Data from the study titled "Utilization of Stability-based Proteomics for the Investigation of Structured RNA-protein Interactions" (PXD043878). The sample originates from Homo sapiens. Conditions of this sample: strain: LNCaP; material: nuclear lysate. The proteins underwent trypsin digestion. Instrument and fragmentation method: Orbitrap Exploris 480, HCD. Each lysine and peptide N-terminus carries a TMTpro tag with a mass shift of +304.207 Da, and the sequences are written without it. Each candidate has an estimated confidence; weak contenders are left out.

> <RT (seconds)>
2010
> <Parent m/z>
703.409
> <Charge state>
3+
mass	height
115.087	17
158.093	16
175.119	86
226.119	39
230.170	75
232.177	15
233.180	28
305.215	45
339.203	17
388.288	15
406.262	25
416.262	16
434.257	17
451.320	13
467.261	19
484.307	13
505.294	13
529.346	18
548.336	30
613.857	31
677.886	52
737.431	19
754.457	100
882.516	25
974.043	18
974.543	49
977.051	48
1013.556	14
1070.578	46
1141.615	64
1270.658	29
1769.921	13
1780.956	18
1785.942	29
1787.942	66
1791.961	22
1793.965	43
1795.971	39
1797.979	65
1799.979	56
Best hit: TKEAGMQPQLQIR (confidence 0.99)
Calculated monoisotopic mass: 2107.2069 Da | Bonds covered: 10 of 12 | Protein's organism: Homo sapiens | Measured neutral mass: 2107.205 Da | Stretches of unproven order: P8-Q9, Q11-I12
Peak assignments: 754.457 -> y6 | 175.119 -> y1 | 1141.615 -> y10 | 677.886 -> b7²⁺ | 1070.578 -> y9 | 305.215 -> cleaved tag | 226.119 -> internal QP | 613.857 -> b6²⁺ | 548.336 -> b5²⁺ | 1270.658 -> y11 | 406.262 -> b1 | 882.516 -> y7 | 467.261 -> internal QPQL | 737.431 -> y6-NH3 | 529.346 -> y4 | 339.203 -> internal PQL | 416.262 -> y3 | 158.093 -> y1-NH3 | 1013.556 -> y8 | 484.307 -> b3²⁺